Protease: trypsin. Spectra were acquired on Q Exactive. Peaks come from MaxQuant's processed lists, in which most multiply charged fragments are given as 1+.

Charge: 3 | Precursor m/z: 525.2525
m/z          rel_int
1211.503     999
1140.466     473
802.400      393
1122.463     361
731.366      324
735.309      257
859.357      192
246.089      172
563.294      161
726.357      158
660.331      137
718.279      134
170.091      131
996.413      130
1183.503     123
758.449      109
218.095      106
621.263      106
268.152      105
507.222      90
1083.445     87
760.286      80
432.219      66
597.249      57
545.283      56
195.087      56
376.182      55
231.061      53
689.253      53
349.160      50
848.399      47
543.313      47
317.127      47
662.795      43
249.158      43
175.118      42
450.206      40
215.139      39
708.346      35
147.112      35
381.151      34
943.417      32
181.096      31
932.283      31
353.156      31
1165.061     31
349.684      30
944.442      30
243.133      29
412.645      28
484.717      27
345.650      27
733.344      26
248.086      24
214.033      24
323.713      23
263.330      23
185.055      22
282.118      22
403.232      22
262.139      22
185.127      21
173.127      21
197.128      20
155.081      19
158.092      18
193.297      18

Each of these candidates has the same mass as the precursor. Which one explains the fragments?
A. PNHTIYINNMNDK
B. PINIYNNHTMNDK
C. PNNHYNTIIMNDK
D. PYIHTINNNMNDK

Candidate A.

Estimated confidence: 0.99
Assigned peaks:
147.112	y1
262.139	y2
349.160	b3
376.182	y3
450.206	b4
507.222	y4
545.283	b5-H2O
563.294	b5
621.263	y5
708.346	b6-H2O
718.279	y6-NH3
726.357	b6
735.309	y6
848.399	y7